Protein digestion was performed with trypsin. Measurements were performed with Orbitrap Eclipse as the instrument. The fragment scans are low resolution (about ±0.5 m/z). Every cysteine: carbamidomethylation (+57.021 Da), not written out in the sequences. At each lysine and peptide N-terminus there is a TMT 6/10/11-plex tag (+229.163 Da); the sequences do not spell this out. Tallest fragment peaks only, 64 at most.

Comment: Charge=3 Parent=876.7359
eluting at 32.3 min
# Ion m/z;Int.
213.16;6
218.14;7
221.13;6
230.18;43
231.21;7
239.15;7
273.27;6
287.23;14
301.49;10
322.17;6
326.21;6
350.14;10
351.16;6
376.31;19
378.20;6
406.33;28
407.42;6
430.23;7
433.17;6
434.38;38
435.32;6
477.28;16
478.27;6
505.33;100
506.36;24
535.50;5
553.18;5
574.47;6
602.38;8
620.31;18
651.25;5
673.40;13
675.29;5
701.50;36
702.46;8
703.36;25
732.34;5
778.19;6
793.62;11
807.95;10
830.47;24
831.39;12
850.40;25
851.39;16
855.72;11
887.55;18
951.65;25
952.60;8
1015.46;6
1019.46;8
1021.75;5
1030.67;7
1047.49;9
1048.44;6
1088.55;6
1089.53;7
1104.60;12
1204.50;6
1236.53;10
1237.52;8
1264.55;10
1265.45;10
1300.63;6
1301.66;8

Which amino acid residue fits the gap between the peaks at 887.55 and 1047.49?
The gap amounts to 159.94; the matching residue is cysteine (C) with carbamidomethylation at residue mass 160.03.

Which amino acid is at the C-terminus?
K (lysine).

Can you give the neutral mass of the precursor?
2627.186 Da, calculated as (m/z − 1.00728) × 3.

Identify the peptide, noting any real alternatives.
1) GFAPVEGCGCPDHTFM(ox)DEK (confidence 0.99)

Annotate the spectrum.
287.23 [b1], 376.31 [y1], 406.33 [a2], 434.38 [b2], 435.32 [b2 iso1], 477.28 [a3], 505.33 [y2 or b3], 620.31 [y3], 701.50 [b5], 702.46 [b5 iso1], 830.47 [b6], 831.39 [b6 iso1], 887.55 [b7], 1015.46 [y6], 1047.49 [b8], 1048.44 [b8 iso1], 1104.60 [b9], 1264.55 [b10], 1265.45 [b10 iso1]

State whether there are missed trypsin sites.
No missed cleavages.

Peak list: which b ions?
b1, b2, b5, b6, b7, b8, b9 and b10.